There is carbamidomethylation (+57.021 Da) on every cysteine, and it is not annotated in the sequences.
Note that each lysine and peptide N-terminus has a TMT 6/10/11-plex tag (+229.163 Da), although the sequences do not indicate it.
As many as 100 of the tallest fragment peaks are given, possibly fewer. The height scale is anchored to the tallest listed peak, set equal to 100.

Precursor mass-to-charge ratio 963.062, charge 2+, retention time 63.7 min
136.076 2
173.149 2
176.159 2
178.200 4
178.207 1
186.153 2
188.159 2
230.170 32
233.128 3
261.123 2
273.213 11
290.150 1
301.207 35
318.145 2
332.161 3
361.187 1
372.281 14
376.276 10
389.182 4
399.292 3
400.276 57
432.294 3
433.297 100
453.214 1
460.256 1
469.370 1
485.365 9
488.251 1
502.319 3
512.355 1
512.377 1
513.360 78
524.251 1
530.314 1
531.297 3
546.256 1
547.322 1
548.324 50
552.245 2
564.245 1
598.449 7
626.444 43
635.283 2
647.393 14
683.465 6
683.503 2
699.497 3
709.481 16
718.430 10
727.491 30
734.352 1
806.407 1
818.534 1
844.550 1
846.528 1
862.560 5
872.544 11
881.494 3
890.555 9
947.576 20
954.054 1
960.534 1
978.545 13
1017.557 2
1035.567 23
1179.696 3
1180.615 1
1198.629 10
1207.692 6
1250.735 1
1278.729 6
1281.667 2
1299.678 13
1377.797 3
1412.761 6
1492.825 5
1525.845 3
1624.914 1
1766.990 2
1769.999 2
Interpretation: AVLITYGPYAVN(+0.98)GK
Confidence in the match: 0.99
Chemical formula: C85[13C]8H147N17[15N]2O24; Calculated mass: 1924.1075 Da; Explained intensity: 92%; Bond coverage: 13 of 13; Protein's organism: Mus musculus; Measured neutral mass: 1924.109 Da; Residues the ladder does not order: none
Assigned peaks:
| m/z | ion |
|---|---|
| 433.297 | y2 |
| 513.360 | b3 |
| 400.276 | b2 |
| 548.324 | y3 |
| 626.444 | b4 |
| 301.207 | b1 |
| 230.170 | cleaved tag |
| 727.491 | b5 |
| 1035.567 | y8 |
| 947.576 | b7 |
| 709.481 | b5-H2O |
| 647.393 | y4 |
| 372.281 | a2 |
| 1299.678 | y10 |
| 978.545 | y7 |
| 872.544 | b6-H2O |
| 273.213 | a1 |
| 1198.629 | y9 |
| 376.276 | y1 |
| 718.430 | y5 |
| 890.555 | b6 |
| 485.365 | a3 |
| 598.449 | a4 |
| 1278.729 | b10 |
| 1207.692 | b9 |
| 1412.761 | y11 |
| 862.560 | a6 |
| 1492.825 | b12 |
| 389.182 | GPYA internal |
| 233.128 | PY-CO internal |
| 1377.797 | b11 |
| 1179.696 | a9 |
| 881.494 | y6 |
| 531.297 | y3-NH3 |
| 1525.845 | y12 |
| 699.497 | a5 |
| 332.161 | PYA internal |
| 318.145 | YGP internal |
| 261.123 | PY internal |
| 1281.667 | y10-H2O |
| 136.076 | Y immonium |
| 954.054 | parent-H2O^2 |
| 1624.914 | y13 |
| 1250.735 | a10 |
| 530.314 | y3-H2O |
| 546.256 | PYAVN(+0.98) internal |

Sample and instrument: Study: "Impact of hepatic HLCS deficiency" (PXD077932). Sample source (organism): Mus musculus. Recorded for this sample: run type: fraction series; material: liver; genotype: Hlcs floxed; time: 24 h fasted; tmt mix: eGFP-injected control and iCre-injected Hlcs liver knockout; fraction: 12. Proteolysis was carried out with trypsin. Mass spectrometer: Orbitrap Fusion Lumos. Fragmentation method: HCD.